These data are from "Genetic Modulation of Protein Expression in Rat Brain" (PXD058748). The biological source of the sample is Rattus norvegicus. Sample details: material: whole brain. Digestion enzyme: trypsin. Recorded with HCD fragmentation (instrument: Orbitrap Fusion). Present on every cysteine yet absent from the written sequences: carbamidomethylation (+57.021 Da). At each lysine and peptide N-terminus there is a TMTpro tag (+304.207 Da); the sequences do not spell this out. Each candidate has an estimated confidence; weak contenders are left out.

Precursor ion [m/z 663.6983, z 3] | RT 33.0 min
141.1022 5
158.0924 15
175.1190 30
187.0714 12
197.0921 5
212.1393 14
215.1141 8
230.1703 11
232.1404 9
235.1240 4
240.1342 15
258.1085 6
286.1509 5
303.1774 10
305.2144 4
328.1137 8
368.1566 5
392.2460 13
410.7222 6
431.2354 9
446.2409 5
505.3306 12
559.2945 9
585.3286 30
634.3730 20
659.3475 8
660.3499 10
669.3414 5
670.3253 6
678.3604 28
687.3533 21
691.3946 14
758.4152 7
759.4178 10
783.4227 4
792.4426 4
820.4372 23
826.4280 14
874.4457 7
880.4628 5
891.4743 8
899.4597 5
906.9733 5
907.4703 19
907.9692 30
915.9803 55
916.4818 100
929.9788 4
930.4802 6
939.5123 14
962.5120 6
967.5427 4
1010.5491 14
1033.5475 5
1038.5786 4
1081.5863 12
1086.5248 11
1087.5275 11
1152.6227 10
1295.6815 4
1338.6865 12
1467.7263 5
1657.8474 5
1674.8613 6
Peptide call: SLEGEAAALRQQQAGR
Confidence: confident, 99%
Modified residues: only the fixed ones; Theoretical neutral mass: 1988.0724 Da; Error: +0.3 ppm; Backbone bonds with an ion: 14 of 15; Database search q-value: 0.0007; From protein: Neurofilament heavy chain (Nefh, F1LRZ7); Protein positions: 124-139; Species: Rattus norvegicus; Measured neutral mass: 1988.073 Da
Ions assigned: 175.1190 = y1 | 585.3286 = y11(2+) | 678.3604 = y13(2+) | 820.4372 = b5 | 687.3533 = y6 | 634.3730 = b3 | 158.0924 = y1-NH3 | 691.3946 = b4 | 939.5123 = y8-NH3 | 1010.5491 = y9-NH3 | 826.4280 = y7-NH3 | 392.2460 = b1 | 1081.5863 = y10-NH3 | 1338.6865 = y13-NH3 | 505.3306 = b2 | 187.0714 = internal-EG | 1152.6227 = y11-NH3 | 303.1774 = y3 | 559.2945 = y5 | 232.1404 = y2 | 431.2354 = y4 | 891.4743 = b6 | 215.1141 = y2-NH3 | 962.5120 = b7 | 670.3253 = y6-NH3 | 258.1085 = internal-GEA | 1467.7263 = y14-NH3 | 286.1509 = y3-NH3 | 1033.5475 = b8 | 792.4426 = a5 | 305.2144 = whole tag